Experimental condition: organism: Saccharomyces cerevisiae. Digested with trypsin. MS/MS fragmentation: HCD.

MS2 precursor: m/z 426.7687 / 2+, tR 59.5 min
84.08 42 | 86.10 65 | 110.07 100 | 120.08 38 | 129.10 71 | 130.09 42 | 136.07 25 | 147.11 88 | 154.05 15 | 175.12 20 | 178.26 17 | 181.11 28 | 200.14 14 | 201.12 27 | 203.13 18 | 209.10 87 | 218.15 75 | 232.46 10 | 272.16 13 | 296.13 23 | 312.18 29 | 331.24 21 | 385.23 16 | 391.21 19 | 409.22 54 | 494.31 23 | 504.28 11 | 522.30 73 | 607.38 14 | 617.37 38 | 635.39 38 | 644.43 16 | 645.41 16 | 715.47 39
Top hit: HASLILAK
Match confidence: 99%
PTMs: none | Elemental formula: C39H69N11O10 | Monoisotopic mass: 851.5229 Da | Mass error: -0.0 ppm | Share of listed intensity explained: 80% | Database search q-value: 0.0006 | Neutral mass: 851.523 Da
Fragment ions: immonium K-NH3 = 84.08, immonium L/I = 86.10, immonium H = 110.07, y(1)-H2O = 129.10, y(1)-NH3 = 130.09, y(1) = 147.11, a(2) = 181.11, y(2)-NH3 = 201.12, b(2) = 209.10, y(2) = 218.15, internal ASL = 272.16, b(3) = 296.13, y(3) = 331.24, b(4)-H2O = 391.21, b(4) = 409.22, a(5) = 494.31, b(5) = 522.30, b(6)-H2O = 617.37, b(6) = 635.39, y(6) = 644.43, y(7) = 715.47